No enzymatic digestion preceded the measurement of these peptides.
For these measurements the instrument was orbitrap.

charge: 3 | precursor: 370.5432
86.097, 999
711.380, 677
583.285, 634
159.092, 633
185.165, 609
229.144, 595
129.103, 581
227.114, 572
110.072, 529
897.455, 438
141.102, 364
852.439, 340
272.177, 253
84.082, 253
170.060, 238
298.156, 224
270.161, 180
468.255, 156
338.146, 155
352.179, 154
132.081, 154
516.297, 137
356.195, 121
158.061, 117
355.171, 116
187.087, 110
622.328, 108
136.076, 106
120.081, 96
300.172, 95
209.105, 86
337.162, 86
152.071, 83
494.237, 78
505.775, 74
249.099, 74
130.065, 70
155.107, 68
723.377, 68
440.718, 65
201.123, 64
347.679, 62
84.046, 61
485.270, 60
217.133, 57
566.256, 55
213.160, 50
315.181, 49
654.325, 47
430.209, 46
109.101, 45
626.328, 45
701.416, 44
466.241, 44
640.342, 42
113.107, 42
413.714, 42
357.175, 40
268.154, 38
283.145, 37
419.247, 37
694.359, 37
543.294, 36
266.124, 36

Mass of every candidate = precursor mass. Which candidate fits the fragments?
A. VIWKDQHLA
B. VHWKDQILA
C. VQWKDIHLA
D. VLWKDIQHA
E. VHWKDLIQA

Candidate D. Counting the matched b and y ions gives 7 for A, 1 for B, 1 for C, 9 for D and 1 for E.

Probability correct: 99%
Identified fragments: 84.046 [immonium Q-NH3]; 84.082 [immonium K-NH3]; 86.097 [immonium L/I]; 110.072 [immonium H]; 159.092 [immonium W]; 185.165 [a2]; 209.105 [y2-H2O]; 213.160 [b2]; 227.114 [y2]; 266.124 [QH internal]; 272.177 [LW-CO internal]; 300.172 [LW internal]; 315.181 [WK internal]; 337.162 [y3-H2O]; 338.146 [y3-NH3]; 347.679 [y6-NH3++]; 355.171 [y3]; 356.195 [y6++]; 357.175 [DIQ internal]; 430.209 [WKD internal]; 440.718 [y7-NH3++]; 468.255 [y4]; 485.270 [KDIQ internal]; 494.237 [DIQH internal]; 505.775 [y8++]; 543.294 [LWKD internal]; 566.256 [y5-NH3]; 583.285 [y5]; 694.359 [y6-NH3]; 711.380 [y6]; 897.455 [y7]